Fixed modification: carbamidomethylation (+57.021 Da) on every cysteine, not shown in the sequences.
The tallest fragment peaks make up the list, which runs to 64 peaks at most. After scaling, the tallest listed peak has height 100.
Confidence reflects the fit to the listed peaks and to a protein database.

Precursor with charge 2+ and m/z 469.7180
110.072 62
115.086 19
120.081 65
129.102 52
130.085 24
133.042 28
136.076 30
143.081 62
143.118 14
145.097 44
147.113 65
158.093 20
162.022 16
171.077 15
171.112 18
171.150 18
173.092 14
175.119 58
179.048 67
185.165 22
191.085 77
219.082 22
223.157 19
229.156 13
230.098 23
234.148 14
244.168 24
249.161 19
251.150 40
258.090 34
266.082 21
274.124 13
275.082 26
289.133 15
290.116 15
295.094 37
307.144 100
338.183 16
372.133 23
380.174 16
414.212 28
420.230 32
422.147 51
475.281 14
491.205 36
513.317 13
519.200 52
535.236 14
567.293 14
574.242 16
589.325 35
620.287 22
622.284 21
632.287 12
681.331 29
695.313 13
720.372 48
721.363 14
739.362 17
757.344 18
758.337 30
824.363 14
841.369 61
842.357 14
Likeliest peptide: PCNFICK (0.99)
Modified residues: only the fixed ones | Elemental formula: C40H63N11O11S2 | Calculated mass: 937.4150 Da | Error: +6.9 ppm | Matched intensity: 39% | Observed mass: 937.421 Da
Peak annotations: 147.113 = y1 | 307.144 = y2 | 420.230 = y3 | 567.293 = y4 | 681.331 = y5 | 841.369 = y6 | 258.090 = b2 | 372.133 = b3 | 519.200 = b4 | 632.287 = b5 | 129.102 = y1-H2O | 130.085 = y1-NH3 | 289.133 = y2-H2O | 290.116 = y2-NH3 | 230.098 = a2 | 491.205 = a4 | 422.147 = int CNF | 535.236 = int CNFI | 120.081 = F immonium | 133.042 = C(cam) immonium

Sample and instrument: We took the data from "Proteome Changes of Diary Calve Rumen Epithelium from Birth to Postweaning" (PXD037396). Sample from Bos taurus. Sample conditions: strain: Holstein; material: rumen epithelium. enzyme=trypsin. Instrument: Q Exactive HF (fragmentation by HCD).